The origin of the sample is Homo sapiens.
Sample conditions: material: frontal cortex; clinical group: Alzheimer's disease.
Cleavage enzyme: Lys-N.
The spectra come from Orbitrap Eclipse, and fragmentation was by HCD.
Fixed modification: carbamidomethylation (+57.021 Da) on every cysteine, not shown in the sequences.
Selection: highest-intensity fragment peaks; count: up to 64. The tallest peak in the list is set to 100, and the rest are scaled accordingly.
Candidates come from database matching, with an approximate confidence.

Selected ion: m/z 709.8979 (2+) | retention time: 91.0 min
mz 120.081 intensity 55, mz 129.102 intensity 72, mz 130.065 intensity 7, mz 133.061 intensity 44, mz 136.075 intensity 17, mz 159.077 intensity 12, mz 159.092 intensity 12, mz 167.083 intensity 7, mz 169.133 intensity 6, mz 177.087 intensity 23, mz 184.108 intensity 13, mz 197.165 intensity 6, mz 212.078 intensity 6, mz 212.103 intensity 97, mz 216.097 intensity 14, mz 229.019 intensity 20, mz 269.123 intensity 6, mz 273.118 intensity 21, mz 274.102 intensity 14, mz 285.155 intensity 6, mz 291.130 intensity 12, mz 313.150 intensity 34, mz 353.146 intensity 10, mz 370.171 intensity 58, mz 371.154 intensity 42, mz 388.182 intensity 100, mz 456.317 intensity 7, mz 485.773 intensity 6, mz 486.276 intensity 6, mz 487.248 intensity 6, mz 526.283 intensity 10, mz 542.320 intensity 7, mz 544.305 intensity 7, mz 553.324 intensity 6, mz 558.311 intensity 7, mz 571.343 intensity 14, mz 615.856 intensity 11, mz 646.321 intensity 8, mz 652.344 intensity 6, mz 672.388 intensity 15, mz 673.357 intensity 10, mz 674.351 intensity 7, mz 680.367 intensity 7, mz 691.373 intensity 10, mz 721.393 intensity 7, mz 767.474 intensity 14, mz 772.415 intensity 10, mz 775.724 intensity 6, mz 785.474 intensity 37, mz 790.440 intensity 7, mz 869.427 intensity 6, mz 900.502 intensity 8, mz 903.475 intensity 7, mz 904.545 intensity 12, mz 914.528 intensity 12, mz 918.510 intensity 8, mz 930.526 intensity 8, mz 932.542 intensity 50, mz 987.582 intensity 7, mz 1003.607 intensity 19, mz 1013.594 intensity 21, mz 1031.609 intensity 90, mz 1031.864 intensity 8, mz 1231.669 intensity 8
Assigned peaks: 177.087 -> y2; 291.130 -> y3; 388.182 -> y4; 487.248 -> y5; 456.317 -> b4; 571.343 -> b5; 672.388 -> b6; 785.474 -> b7; 932.542 -> b8; 1031.609 -> b9; 159.077 -> y2-H2O; 273.118 -> y3-H2O; 274.102 -> y3-NH3; 370.171 -> y4-H2O; 371.154 -> y4-NH3; 914.528 -> b8-H2O; 1013.594 -> b9-H2O; 904.545 -> a8; 184.108 -> int PN-CO; 212.103 -> int PN; 216.097 -> int NT; 313.150 -> int PNT; 120.081 -> F immonium
Putative peptide: KLTLDTIFVPNTG (99%)
Elemental formula: C65H107N15O20 | Theoretical neutral mass: 1417.7817 Da | Error: -0.3 ppm | Share of listed intensity explained: 63% | Bond coverage: 8 of 12 | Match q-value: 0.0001 | From protein: Non-selective voltage-gated ion channel VDAC3 (VDAC3, Q9Y277) | Species: Homo sapiens | Precursor neutral mass: 1417.781 Da